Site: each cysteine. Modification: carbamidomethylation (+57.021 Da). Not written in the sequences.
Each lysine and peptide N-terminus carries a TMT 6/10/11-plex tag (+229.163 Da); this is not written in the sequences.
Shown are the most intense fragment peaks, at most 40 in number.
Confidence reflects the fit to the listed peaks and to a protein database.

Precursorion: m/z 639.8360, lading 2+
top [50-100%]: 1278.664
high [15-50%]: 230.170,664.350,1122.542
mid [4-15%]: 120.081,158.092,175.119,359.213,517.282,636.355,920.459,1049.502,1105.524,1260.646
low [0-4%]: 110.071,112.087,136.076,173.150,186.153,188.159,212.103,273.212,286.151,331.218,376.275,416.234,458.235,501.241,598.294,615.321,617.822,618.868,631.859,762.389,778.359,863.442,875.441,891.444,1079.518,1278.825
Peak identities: y(1) +R 175.119 | y(6) 615.321 | y(7) +F 762.389 | y(8) +T 863.442 | y(9) +G 920.459 | b(1) +E 359.213 | b(2) +G 416.234 | b(3) +T 517.282 | b(4) +F 664.350 | b(6) +PN 875.441 | y(1)-NH3 158.092 | y(3)-NH3 286.151 | y(5)-NH3 501.241 | y(6)-NH3 598.294 | a(1) 331.218 | a(4) 636.355 | p 1278.664 | immonium R-NH3 112.087 | immonium F 120.081 | cleaved tag 230.170
Plausible peptides:
* EGTFPNTGAR: 0.99
Modifications: only the fixed ones | Chemical formula: C52[13C]4H88N15[15N]O18 | Calculated monoisotopic mass: 1277.6567 Da | Precursor error: +0.6 ppm | Explained intensity: 67% | Cleavages seen: 6 of 9 | Taxon: Homo sapiens | Measured neutral mass: 1277.657 Da | Specificity: one end was not made by the enzyme | Order taken from the database: P5-N6, T7-A9

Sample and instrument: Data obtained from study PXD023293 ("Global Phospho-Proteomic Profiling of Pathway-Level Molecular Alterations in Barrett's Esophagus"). Origin (species): Homo sapiens. Conditions of this sample: material: esophageal biopsy; multiplexed: Barrett's esophagus, paired adjacent normal and non-Barrett's control biopsies. enzyme=trypsin. Spectra from Q Exactive HF-X. The software merged each recognised isotope cluster into one peak at charge 1.